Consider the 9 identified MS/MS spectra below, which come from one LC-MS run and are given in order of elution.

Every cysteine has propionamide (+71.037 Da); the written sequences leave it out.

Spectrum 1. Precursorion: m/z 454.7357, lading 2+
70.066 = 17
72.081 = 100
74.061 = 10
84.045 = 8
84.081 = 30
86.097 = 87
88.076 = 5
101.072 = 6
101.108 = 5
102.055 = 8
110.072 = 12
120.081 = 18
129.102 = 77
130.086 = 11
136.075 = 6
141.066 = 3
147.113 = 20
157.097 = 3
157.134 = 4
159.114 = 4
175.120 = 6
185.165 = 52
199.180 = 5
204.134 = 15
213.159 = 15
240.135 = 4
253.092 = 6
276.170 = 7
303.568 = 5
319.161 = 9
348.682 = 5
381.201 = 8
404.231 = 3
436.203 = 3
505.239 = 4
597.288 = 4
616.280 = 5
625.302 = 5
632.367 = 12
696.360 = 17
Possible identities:
1. KFQPM[Oxidation]NK - 90%
Mods: oxidation on M5
Protein match: Sperm-associated antigen 7 (SPAG7, F1MZE4)
Location: 78-84
Ions assigned: 70.07 [immonium P]; 84.05 [immonium Q-NH3]; 84.08 [immonium K-NH3]; 101.07 [immonium Q]; 101.11 [a1]; 120.08 [immonium F]; 129.10 [y1-H2O]; 130.09 [y1-NH3]; 147.11 [y1]; 276.17 [b2]; 404.23 [b3]; 505.24 [y4]; 616.28 [y5-NH3]

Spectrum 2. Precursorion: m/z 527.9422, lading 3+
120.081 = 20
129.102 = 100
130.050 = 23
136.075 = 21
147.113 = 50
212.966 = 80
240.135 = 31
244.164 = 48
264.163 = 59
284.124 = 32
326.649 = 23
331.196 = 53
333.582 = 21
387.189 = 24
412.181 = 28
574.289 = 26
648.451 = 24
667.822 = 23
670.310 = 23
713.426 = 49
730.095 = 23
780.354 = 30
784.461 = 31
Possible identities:
1. EKEPGEQASVPVSPK - 99%
Mods: none
Protein match: Huntingtin (HTT, E1B8E7)
Location: 1178-1192
Ions assigned: 129.10 [y1-H2O]; 147.11 [y1]; 240.14 [b2-H2O]; 244.16 [y2]; 264.16 [y5 2+]; 284.12 [internal EPG]; 326.65 [b6-H2O 2+]; 331.20 [y3]; 387.19 [b3]; 412.18 [internal PGEQ]; 670.31 [b6]; 713.43 [y7]; 780.35 [b7-H2O]; 784.46 [y8]

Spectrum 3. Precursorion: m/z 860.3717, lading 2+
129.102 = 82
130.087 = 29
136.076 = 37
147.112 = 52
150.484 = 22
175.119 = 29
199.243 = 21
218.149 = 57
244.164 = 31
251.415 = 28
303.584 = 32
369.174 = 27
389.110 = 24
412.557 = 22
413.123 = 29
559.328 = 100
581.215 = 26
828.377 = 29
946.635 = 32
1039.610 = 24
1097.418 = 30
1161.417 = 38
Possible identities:
1. [Gln->pyro-Glu]-QGDEVSM[Oxidation]HYDPMIAK - 90%
Mods: cyclisation to pyroglutamate on the N-terminus and oxidation on M7
Protein match: Methylcrotonoyl-CoA carboxylase subunit alpha, mitochondrial (MCCC1, E1BGC1)
Location: 446-460
Ions assigned: 129.10 [y1-H2O]; 130.09 [y1-NH3]; 136.08 [immonium Y]; 147.11 [y1]; 218.15 [y2]; 413.12 [b4]; 559.33 [y5]; 581.22 [b10 2+]; 828.38 [parent-CH4SO 2+]; 1097.42 [b10-CH4SO]; 1161.42 [b10]

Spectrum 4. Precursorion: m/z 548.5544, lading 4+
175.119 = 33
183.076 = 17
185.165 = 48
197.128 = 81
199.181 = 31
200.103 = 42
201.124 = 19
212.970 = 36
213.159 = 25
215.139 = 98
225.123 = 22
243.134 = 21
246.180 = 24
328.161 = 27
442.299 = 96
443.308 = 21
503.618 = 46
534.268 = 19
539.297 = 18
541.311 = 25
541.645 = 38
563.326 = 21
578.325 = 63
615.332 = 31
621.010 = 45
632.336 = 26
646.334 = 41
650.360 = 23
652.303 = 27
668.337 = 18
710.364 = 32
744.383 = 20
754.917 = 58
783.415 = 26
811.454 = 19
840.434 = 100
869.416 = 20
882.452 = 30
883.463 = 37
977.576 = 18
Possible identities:
1. ELAQQIGSHHIGLHIDPVVK - 90%
Mods: none
Protein match: Glutamine-dependent NAD(+) synthetase (NADSYN1, Q3ZBF0)
Location: 433-452
Ions assigned: 215.14 [a2]; 225.12 [b2-H2O]; 243.13 [b2]; 246.18 [y2]; 328.16 [internal AQQ]; 442.30 [y4]; 503.62 [y14 3+]; 541.31 [y15 3+]; 541.65 [y15 3+ 13C]; 650.36 [y18 3+]; 754.92 [y14 2+]; 811.45 [y15 2+]; 977.58 [y9]

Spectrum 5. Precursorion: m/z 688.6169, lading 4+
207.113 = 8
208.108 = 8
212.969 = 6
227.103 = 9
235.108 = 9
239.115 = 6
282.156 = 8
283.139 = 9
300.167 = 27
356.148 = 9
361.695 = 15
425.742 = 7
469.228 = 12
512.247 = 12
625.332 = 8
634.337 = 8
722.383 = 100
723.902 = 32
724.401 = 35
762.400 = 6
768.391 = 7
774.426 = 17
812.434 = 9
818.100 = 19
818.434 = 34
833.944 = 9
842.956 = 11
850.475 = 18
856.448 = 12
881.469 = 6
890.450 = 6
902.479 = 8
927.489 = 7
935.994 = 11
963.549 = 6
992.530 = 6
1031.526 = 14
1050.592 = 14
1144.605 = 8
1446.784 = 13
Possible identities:
1. GKNPEELIWHTPEGISIKPLYSSR - 99%
Mods: none
Protein match: Methylmalonyl-CoA mutase, mitochondrial (MMUT, A0A3Q1LHQ2)
Location: 74-97
Ions assigned: 227.10 [internal PE]; 239.12 [internal HT]; 282.16 [b3-H2O]; 283.14 [b3-NH3]; 300.17 [b3]; 356.15 [internal PEE]; 361.70 [y6 2+]; 425.74 [y7 2+]; 469.23 [internal PEEL]; 512.25 [y4]; 625.33 [y5]; 722.38 [y6]; 723.90 [y13 2+]; 724.40 [y13 2+ 13C]; 768.39 [b7]; 774.43 [y14 2+]; 818.10 [y21 3+]; 818.43 [y21 3+ 13C]; 833.94 [y15-H2O 2+]; 842.96 [y15 2+]; 850.48 [y7]; 881.47 [b8]; 927.49 [y16-NH3 2+]; 935.99 [y16 2+]; 992.53 [y17 2+]; 1050.59 [y9]; 1446.78 [y13]

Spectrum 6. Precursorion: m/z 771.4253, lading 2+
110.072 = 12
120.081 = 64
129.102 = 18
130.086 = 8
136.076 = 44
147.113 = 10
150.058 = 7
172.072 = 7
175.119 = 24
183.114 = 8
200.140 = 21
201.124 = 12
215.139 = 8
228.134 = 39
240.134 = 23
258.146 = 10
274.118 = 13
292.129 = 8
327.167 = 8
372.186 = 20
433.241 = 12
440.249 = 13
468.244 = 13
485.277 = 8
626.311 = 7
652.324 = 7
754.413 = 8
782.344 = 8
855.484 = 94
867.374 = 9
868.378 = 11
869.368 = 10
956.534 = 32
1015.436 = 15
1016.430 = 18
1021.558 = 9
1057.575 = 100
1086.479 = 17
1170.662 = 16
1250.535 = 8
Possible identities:
1. GSLNITTPGVQIWR - 90%
Mods: none
Protein match: Villin-1 (VIL1, Q3SZP7)
Location: 10-23
Ions assigned: 175.12 [y1]; 183.11 [internal SL-H2O]; 200.14 [internal LN-CO]; 201.12 [internal SL]; 215.14 [internal IT]; 228.13 [internal LN]; 240.13 [b3-H2O]; 258.15 [b3]; 372.19 [b4]; 468.24 [b5-NH3]; 485.28 [b5]; 855.48 [y7]; 956.53 [y8]; 1057.58 [y9]; 1170.66 [y10]

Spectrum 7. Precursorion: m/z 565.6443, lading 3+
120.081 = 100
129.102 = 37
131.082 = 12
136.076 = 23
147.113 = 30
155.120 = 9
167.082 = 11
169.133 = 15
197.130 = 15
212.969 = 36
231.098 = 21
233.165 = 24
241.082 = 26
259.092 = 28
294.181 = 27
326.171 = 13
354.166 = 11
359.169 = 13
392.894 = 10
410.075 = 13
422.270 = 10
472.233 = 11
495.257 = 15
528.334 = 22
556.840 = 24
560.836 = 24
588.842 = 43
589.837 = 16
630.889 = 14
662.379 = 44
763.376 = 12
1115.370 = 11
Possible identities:
1. EEIFGPVM[Oxidation]QILKFK - 90%
Mods: oxidation on M8
Protein match: Aldehyde dehydrogenase, mitochondrial (ALDH2, P20000)
Location: 418-431
Ions assigned: 120.08 [immonium F]; 129.10 [y1-H2O]; 147.11 [y1]; 169.13 [internal PV-CO]; 197.13 [internal PV]; 231.10 [a2]; 241.08 [b2-H2O]; 259.09 [b2]; 294.18 [y2]; 354.17 [b3-H2O]; 422.27 [y3]; 588.84 [y10 2+]; 662.38 [y11 2+]

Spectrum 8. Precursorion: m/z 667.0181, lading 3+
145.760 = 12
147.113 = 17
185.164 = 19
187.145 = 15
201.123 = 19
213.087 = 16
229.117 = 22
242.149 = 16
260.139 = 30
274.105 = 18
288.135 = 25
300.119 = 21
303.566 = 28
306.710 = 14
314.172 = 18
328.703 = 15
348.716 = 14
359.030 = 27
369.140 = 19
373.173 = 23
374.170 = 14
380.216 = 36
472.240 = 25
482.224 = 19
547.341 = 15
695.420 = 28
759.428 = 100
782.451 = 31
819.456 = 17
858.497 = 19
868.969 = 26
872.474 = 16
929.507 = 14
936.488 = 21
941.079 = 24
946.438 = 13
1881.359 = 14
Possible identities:
1. TWFYITTVEVPDSSILK - 90%
Mods: none
Protein match: DENN domain containing 10 (DENND10, A0ABI0NIS7)
Location: 69-85
Ions assigned: 147.11 [y1]; 187.15 [y3 2+]; 260.14 [a2]; 288.14 [b2]; 300.12 [internal PDS]; 380.22 [y7 2+]; 547.34 [y5]; 759.43 [y7]; 858.50 [y8]

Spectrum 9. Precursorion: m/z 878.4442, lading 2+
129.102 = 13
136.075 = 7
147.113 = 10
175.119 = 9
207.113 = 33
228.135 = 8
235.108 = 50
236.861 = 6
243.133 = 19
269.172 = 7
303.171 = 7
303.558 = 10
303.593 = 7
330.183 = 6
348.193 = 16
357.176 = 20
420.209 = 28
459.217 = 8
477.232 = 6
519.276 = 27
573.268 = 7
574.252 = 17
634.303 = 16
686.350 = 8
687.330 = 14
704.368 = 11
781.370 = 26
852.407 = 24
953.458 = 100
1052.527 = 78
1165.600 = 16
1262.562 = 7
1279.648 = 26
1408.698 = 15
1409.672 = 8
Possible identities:
1. SFLENLVTAFDVGSEK - 99%
Mods: none
Protein match: Collagen alpha-1(XIV) chain (COL14A1, E1BA17)
Location: 187-202
Ions assigned: 129.10 [y1-H2O]; 147.11 [y1]; 207.11 [a2]; 228.14 [internal NL]; 235.11 [b2]; 243.13 [internal LE]; 330.18 [b3-H2O]; 348.19 [b3]; 357.18 [internal LEN]; 420.21 [y4]; 459.22 [b4-H2O]; 477.23 [b4]; 519.28 [y5]; 573.27 [b5-H2O]; 574.25 [b5-NH3]; 634.30 [y6]; 686.35 [b6-H2O]; 687.33 [b6-NH3]; 704.37 [b6]; 781.37 [y7]; 852.41 [y8]; 953.46 [y9]; 1052.53 [y10]; 1165.60 [y11]; 1279.65 [y12]; 1408.70 [y13]

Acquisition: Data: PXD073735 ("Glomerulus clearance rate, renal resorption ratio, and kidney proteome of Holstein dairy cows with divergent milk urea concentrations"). Derived from Bos taurus. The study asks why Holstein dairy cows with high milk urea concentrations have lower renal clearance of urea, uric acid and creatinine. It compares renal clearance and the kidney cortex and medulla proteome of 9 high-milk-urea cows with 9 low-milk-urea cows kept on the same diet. Recorded for this sample: strain: German Holstein; material: kidney cortex and medulla; medium: total mixed ration, 15% crude protein. The protease here was trypsin. MS/MS acquired on Q Exactive HF.